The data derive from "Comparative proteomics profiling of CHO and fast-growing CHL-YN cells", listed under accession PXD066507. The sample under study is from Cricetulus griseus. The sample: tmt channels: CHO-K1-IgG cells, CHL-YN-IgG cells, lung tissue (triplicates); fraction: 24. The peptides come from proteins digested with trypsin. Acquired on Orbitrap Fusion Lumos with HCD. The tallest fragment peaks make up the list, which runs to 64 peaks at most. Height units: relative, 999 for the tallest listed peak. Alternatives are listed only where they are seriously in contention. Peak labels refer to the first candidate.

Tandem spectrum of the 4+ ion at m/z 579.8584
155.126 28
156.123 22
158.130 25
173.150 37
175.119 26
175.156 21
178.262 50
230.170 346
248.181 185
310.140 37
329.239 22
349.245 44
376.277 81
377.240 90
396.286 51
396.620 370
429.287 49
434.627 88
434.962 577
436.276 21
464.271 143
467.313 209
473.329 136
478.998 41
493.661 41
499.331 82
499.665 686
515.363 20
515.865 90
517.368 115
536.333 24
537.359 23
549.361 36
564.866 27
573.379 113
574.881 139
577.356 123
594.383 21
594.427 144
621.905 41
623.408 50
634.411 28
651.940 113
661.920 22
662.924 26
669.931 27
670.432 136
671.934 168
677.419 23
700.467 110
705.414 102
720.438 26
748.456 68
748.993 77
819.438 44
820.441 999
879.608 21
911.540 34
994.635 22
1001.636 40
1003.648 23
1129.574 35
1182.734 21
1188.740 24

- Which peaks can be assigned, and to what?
  230.170: intact tag | 310.140: int. DPP | 349.245: a1 | 376.277: y1 | 377.240: b1 | 396.620: y4^3 | 434.962: y5^3 | 436.276: a2 | 464.271: b2 | 467.313: y6^3 | 473.329: y2 | 499.665: y7^3 | 549.361: a3 | 577.356: b3 | 594.427: y4^2 | 651.940: y5^2 | 677.419: a4 | 700.467: y6^2 | 705.414: b4 | 748.993: y7^2 | 820.441: b5 | 1129.574: b8

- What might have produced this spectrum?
    (+229.16)-FSLQDPPN(+0.98)K(+229.16)K(+229.16)PK(+229.16) (99%)

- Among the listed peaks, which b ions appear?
  b1, b2, b3, b4, b5 and b8.